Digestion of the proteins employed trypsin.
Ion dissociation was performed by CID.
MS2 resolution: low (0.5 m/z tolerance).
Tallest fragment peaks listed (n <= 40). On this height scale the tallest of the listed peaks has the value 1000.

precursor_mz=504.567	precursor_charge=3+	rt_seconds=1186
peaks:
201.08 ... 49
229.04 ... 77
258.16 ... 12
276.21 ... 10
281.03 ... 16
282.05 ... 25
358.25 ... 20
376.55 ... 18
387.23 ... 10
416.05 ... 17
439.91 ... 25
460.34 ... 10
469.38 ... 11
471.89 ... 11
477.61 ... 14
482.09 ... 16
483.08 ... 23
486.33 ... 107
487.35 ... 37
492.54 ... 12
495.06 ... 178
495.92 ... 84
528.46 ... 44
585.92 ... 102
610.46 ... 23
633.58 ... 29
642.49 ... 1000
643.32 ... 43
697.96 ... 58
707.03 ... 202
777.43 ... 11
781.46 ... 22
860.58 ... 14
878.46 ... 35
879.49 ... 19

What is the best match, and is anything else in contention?
VELDTSDSNM[Oxidation]KEK (0.99)

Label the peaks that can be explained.
y11++: 642.49
y12++: 707.03
y10++: 585.92
b2: 229.04
y12-H2O++: 697.96
a2: 201.08
y9++: 528.46

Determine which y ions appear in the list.
y9, y10, y11 and y12.